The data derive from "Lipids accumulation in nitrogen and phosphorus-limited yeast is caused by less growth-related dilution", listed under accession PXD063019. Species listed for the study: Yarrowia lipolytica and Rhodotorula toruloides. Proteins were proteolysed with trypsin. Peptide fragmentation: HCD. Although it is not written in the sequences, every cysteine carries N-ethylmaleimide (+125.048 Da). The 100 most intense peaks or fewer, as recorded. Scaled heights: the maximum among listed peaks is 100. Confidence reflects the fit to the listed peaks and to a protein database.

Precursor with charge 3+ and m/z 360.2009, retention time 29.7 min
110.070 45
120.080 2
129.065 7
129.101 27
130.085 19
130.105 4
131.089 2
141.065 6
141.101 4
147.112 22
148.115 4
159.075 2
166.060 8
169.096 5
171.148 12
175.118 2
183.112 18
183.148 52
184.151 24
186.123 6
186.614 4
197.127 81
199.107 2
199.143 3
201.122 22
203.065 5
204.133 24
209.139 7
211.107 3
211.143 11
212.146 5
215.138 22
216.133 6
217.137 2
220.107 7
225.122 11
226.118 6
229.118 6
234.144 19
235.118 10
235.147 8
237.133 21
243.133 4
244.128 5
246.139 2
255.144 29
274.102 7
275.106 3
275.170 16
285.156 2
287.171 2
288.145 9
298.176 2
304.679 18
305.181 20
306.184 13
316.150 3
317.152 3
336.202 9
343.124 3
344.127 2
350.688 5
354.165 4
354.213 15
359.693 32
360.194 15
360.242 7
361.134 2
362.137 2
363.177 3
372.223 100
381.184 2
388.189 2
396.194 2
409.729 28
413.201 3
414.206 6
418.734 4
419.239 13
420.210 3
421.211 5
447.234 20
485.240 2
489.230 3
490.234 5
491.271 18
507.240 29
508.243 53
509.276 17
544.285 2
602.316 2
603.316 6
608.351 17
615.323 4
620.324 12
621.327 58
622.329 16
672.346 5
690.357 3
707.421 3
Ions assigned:
y1: 147.112
y2: 204.133
y3: 275.170
y4: 372.223
y4^2+: 186.614
y5^2+: 255.144
y6: 608.351
y6^2+: 304.679
y7: 707.421
y7^2+: 354.213
y8^2+: 418.734
b2: 243.133
y1-18: 129.101
y1-17: 130.085
y2-18: 186.123
y8-18^2+: 409.729
b2-18: 225.122
b3-18: 354.165
a2: 215.138
PAG internal: 226.118
VVH internal: 336.202
HPAG internal: 363.177
imm(H): 110.070
y1-18 13C: 130.105
y1-17 13C: 131.089
y1 13C: 148.115
Hits:
- ELEVVHPAGK [very strong]
Formula: C48H79N13O15
Theoretical neutral mass: 1077.5819 Da
Intensity explained: 36%
Cleavages seen: 8 of 9
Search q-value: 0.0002